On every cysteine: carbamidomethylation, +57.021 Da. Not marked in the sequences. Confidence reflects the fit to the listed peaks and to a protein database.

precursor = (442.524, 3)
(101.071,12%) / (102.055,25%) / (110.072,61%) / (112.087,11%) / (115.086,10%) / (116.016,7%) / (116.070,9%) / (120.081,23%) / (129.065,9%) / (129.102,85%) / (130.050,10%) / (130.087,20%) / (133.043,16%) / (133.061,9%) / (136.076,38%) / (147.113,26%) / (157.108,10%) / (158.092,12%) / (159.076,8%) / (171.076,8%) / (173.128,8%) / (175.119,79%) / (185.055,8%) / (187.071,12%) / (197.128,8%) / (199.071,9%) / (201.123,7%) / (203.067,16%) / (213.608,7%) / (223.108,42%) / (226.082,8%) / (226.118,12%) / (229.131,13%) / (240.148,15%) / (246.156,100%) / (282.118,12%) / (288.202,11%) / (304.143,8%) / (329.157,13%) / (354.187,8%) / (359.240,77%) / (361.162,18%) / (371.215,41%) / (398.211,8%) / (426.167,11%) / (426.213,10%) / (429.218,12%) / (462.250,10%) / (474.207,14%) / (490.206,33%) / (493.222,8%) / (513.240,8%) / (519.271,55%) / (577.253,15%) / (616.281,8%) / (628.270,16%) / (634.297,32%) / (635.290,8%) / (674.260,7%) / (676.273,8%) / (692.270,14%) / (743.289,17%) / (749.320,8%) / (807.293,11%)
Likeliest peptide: RM(ox)GESDDCLAR, near certain
Modified residues: oxidation on M2; Elemental formula: C49H84N18O21S2; Bond coverage: 9 of 10; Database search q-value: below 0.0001; Protein match: 40S ribosomal protein S21 (DPMN_083403, A0A9D3YCS1); Residues: 61-71; Observed mass: 1324.550 Da
Annotated peaks: y1+ at 175.119, y2+ at 246.156, y3+ at 359.240, y4+ at 519.271, y5+ at 634.297, y6+ at 749.320, b2+ at 304.143, b3+ at 361.162, b4+ at 490.206, b6+ at 692.270, b7+ at 807.293, y1-H2O+ at 157.108, y1-NH3+ at 158.092, y2-NH3+ at 229.131, y5-H2O+ at 616.281, b2-CH4SO+ at 240.148, b5-CH4SO+ at 513.240, b6-CH4SO+ at 628.270, b6-H2O+ at 674.260, Imm-E at 102.055, Imm-R-NH3 at 112.087, Imm-C(cam) at 133.043

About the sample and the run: Taxonomy: Dreissena rostriformis bugensis. Conditions of this sample: material: digestive gland. Peptides were generated by digestion with trypsin. Instrument: Q Exactive HF-X.